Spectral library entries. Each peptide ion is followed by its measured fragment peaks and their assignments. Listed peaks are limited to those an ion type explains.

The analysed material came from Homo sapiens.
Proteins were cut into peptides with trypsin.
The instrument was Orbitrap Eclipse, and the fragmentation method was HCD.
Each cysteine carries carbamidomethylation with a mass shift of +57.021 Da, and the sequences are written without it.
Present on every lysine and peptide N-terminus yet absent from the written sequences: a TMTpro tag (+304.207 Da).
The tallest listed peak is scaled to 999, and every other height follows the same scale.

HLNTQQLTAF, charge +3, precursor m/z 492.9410
1) 120.080(869) [imm. F]
2) 166.085(814) [y1]
3) 219.112(710) [y2-H2O]
4) 221.639(136) [b1^2]
5) 237.122(307) [y2]
6) 305.213(328) [intact tag]
7) 308.159(108) [y8^3]
8) 335.202(678) [b3^2]
9) 376.721(563) [b4-H2O^2]
10) 385.726(331) [b4^2]
11) 414.277(137) [a1]
12) 440.750(454) [b5-H2O^2]
13) 441.243(125) [b5-NH3^2]
14) 442.271(647) [b1]
15) 449.755(999) [b5^2]
16) 504.778(136) [b6-H2O^2]
17) 505.271(321) [b6-NH3^2]
18) 513.784(859) [b6^2]
19) 555.355(301) [b2]
20) 611.844(105) [b8-H2O^2]
21) 669.397(230) [b3]
22) 770.443(146) [b4]
23) 898.502(196) [b5]
Estimated confidence: 99%